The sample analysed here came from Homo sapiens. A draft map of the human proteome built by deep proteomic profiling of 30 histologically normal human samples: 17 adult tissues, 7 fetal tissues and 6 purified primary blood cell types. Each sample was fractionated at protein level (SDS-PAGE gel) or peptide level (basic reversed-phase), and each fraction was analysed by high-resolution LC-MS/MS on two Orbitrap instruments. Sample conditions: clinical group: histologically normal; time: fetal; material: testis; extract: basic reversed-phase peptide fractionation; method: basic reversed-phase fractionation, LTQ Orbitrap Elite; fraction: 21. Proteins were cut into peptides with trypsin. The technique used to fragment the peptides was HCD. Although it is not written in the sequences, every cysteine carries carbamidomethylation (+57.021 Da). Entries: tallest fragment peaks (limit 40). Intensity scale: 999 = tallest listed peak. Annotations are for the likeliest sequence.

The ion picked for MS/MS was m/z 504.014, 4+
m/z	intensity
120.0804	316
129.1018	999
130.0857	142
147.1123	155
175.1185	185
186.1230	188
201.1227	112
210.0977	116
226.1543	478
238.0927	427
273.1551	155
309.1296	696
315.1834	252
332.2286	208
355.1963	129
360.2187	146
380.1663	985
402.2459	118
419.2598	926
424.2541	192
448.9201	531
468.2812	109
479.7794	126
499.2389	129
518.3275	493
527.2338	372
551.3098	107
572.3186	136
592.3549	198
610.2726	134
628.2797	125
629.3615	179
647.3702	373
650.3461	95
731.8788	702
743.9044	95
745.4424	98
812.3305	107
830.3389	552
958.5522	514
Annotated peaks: 147.11: y1 +K, 332.23: y3 +GK, 419.26: y4 +S, 518.33: y5 +V, 647.37: y6 +E, 958.55: y9 +PTI, 479.78: y9++, 592.35: y11++ +PK, 743.90: y14++ +TSD, 238.09: b2 +(+43.01)-GH, 309.13: b3 +A, 380.17: b4 +A, 527.23: b5 +F, 628.28: b6 +T, 830.34: b8 +SD, 499.24: b14+++, 129.10: y1-H2O, 130.09: y1-NH3, 629.36: y6-H2O, 315.18: y6-H2O++, 610.27: b6-H2O, 812.33: b8-H2O, 210.10: a2, 186.12: internal GK, 226.15: internal PK, 273.16: internal SGK, 424.25: internal PKPT, 120.08: imm. F
Best hit: (+43.01)-GHAAFTSDPKPTIEVSGKK [almost certain, 99%]
Modifications: carbamylation on the N-terminus
Elemental formula: C88H141N25O29
Monoisotopic mass: 2012.0327 Da
Share of listed intensity explained: 80%
From protein: Glutathione reductase, mitochondrial (GSR, P00390)
Protein positions: 172-190
Species: Homo sapiens
Measured neutral mass: 2012.027 Da
Order not fixed by the main ion series: G1-H2, S7-D8, P9-K10, P11-I13, G17-K18